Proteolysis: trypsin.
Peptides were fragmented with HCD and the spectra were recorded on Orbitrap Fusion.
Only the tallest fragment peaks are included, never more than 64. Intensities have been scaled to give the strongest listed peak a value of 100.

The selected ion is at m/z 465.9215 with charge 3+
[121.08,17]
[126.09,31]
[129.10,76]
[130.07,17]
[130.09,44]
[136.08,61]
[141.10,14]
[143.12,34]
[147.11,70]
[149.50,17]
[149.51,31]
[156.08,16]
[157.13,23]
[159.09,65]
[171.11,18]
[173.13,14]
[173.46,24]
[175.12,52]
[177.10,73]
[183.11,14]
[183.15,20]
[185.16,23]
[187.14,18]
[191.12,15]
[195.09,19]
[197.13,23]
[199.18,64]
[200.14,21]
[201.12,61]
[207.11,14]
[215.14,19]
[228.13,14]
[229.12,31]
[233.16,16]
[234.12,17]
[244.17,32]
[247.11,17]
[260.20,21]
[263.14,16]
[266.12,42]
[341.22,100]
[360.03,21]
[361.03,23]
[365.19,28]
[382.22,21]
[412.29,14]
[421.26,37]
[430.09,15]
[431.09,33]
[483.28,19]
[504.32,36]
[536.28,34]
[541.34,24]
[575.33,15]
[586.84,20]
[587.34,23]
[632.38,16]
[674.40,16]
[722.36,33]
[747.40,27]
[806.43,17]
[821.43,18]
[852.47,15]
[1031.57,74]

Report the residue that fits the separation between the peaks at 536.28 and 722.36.
For a gap of 186.08, the match is tryptophan (W), with residue mass 186.08.

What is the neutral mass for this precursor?
Evaluating 3 × (m/z − 1.00728) gives 1394.743 Da.

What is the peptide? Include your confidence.
VAGHPLVWDFVR
Assignment confidence: 99%
Lower-ranked matches: n/a

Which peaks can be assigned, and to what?
175.12 -> y1, 421.26 -> y3, 536.28 -> y4, 722.36 -> y5, 821.43 -> y6, 1031.57 -> y8, 171.11 -> b2, 228.13 -> b3, 365.19 -> b4, 575.33 -> b6, 674.40 -> b7, 143.12 -> a2, 200.14 -> a3, 266.12 -> AGH internal, 159.09 -> imm(W)

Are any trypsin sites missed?
There are none.

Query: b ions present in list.
b2, b3, b4, b6 and b7.

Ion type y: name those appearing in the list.
y1, y3, y4, y5, y6 and y8.